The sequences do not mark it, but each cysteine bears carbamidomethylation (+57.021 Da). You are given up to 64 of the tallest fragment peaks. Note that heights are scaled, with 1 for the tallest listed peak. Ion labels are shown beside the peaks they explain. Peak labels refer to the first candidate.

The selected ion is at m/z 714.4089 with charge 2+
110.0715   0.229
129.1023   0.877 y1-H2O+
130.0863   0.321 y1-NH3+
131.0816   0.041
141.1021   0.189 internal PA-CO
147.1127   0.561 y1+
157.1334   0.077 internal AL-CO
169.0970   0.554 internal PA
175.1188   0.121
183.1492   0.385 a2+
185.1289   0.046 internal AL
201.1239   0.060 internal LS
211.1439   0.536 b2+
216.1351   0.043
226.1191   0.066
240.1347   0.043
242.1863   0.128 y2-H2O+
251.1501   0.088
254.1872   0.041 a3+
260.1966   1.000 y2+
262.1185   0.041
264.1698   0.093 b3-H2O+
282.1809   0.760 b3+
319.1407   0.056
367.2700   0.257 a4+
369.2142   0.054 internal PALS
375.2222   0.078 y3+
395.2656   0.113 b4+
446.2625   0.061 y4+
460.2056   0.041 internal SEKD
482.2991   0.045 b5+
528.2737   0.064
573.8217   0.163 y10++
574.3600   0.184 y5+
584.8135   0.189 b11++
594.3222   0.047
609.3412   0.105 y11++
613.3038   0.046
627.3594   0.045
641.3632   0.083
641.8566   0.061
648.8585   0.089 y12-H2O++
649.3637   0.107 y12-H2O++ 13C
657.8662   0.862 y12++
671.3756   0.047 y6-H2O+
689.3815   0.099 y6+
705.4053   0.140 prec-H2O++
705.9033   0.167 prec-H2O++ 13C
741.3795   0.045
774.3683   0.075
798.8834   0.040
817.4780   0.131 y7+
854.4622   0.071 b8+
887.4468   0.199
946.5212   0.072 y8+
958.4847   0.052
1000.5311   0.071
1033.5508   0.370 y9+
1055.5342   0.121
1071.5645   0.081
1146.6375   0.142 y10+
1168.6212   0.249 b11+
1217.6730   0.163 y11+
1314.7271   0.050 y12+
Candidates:
1. LPALSEKDKADLK (secure)
Modified residues: none; Calculated mass: 1426.8031 Da; Backbone bonds with an ion: 12 of 12; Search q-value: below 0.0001; Protein match: Pyruvate kinase (pykF, B6EM22); Protein positions: 167-179; Organism: Aliivibrio salmonicida; Precursor neutral mass: 1426.803 Da; Stretches of unproven order: none

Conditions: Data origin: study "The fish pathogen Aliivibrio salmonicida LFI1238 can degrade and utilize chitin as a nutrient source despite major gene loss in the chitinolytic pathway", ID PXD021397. Sample organism: Aliivibrio salmonicida LFI1238. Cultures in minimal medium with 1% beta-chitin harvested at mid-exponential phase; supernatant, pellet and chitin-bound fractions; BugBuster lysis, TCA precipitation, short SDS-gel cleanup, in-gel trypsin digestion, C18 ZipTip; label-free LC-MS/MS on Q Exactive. Enzyme used for proteolysis: trypsin. The mass spectrometer used was Q Exactive, with HCD as the fragmentation method.